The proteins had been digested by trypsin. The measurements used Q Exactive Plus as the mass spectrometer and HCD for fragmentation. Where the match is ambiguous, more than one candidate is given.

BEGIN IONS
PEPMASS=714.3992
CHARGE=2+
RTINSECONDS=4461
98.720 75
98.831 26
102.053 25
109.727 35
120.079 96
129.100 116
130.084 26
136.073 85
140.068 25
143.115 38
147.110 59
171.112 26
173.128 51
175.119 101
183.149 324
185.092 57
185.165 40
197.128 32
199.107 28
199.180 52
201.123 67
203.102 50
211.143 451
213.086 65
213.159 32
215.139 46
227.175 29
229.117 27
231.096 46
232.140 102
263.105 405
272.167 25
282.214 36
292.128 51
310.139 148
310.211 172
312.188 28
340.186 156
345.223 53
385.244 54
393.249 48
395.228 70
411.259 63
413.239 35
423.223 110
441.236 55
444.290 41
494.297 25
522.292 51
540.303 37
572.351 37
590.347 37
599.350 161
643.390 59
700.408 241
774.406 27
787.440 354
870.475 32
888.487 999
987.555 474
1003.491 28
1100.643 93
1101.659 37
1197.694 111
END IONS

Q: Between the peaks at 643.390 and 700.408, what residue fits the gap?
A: The residue mass of glycine (G) is 57.021, which matches the gap of 57.018.

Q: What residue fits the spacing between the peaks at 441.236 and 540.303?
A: Gap of 99.067 observed, consistent with residue mass 99.068 for valine (V).

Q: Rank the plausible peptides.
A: ETPLVTSGAQVIGR - confident, 99%

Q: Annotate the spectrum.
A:
102.05	a1
171.11	int(IG)
173.13	int(VT-CO)
175.12	y1
183.15	int(PL-CO)
185.17	int(LV-CO)
199.11	int(TP)
201.12	int(VT)
203.10	a2
211.14	int(PL)
213.09	b2-H2O
213.16	int(LV)
231.10	b2
232.14	y2
310.14	b3-H2O
310.21	int(PLV)
345.22	y3
411.26	int(TPLV)
413.24	a4
423.22	b4-H2O
441.24	b4
444.29	y4
522.29	b5-H2O
540.30	b5
572.35	y5
590.35	y12-H2O 2+
599.35	y12 2+
643.39	y6
700.41	y7
787.44	y8
870.48	y9-H2O
888.49	y9
987.56	y10
1100.64	y11
1197.69	y12

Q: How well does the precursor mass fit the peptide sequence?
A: The error is +4.1 ppm relative to the theoretical m/z of 714.3963.

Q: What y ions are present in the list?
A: y1, y2, y3, y4, y5, y6, y7, y8, y9, y10, y11 and y12.